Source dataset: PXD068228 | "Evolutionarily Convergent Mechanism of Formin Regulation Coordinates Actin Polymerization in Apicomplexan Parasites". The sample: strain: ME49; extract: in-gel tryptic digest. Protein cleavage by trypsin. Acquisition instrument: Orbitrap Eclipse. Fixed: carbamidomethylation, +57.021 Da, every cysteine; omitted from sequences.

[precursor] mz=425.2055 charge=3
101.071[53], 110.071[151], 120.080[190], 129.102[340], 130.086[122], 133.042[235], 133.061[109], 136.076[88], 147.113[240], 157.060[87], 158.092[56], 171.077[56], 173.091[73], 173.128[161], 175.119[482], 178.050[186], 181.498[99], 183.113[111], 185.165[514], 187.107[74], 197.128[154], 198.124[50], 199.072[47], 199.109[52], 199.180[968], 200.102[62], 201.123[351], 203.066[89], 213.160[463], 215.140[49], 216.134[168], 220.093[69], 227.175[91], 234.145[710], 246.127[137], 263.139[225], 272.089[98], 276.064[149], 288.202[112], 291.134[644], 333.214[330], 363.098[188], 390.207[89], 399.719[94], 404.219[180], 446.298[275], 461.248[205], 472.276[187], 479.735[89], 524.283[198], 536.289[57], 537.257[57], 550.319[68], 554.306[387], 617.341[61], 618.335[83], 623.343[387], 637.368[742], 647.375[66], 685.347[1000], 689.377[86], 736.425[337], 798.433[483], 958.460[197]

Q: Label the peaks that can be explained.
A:
175.12	y1
288.20	y2
554.31	y4
685.35	y5
798.43	y6
399.72	y6++
958.46	y7
479.74	y7++
201.12	b2
158.09	y1-NH3
536.29	y4-H2O
183.11	b2-H2O
173.13	a2
363.10	internal SDC
110.07	Imm-H
133.04	Imm-C(cam)

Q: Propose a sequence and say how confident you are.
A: LSDCLMEHLR 0.99